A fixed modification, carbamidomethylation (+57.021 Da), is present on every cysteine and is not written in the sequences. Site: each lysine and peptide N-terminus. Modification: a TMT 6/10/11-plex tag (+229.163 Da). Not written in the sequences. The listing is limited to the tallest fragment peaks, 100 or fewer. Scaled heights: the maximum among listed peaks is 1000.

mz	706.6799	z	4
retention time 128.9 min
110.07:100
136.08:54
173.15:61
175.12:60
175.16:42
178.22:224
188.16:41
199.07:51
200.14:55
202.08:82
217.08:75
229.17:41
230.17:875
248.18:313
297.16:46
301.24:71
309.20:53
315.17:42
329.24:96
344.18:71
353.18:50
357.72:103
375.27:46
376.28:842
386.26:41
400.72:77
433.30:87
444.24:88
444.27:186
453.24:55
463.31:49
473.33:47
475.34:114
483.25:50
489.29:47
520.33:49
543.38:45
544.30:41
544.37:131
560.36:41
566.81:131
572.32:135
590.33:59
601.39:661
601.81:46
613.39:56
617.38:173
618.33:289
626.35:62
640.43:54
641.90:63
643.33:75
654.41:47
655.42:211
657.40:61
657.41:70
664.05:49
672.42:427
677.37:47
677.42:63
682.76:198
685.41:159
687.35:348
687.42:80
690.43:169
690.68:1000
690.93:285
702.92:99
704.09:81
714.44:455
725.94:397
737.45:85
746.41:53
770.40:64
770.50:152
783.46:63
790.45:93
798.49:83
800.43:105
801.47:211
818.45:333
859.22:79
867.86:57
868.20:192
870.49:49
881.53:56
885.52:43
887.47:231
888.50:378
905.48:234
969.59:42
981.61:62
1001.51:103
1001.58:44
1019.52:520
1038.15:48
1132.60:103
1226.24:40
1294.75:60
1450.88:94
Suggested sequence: VDQIIM[Oxidation]AKPAGGPKPPSGK (high, 99%)
Chemical formula: C116[13C]16H223N27[15N]4O33S
Calculated mass: 2822.6863 Da
Share of listed intensity explained: 41%
Cleavages seen: 14 of 18
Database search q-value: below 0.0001
Annotation: y(1) 376.28, y(2) 433.30, y(3) 520.33, y(4) 617.38, y(4)^2+ 309.20, y(5) 714.44, y(5)^2+ 357.72, y(8)^2+ 613.39, y(9)^2+ 641.90, y(10)^2+ 677.42, y(11) 1450.88, y(11)^2+ 725.94, b(1) 329.24, b(2) 444.27, b(3) 572.32, b(4) 685.41, b(5) 798.49, b(8)^2+ 687.42, b(14)^3+ 704.09, b(6)-CH4SO 881.53, a(1) 301.24, a(4) 657.41, a(5) 770.50, parent-CH4SO^4+ 690.68, internal-PAGGPK 737.45, tag ion 230.17, parent-CH4SO^4+ isotope 690.93

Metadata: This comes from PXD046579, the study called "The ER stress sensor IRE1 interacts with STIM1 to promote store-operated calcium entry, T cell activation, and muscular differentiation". Sample source (organism): Mus musculus. Proteolysis: trypsin. The spectra come from Orbitrap Fusion Lumos, and fragmentation was by HCD.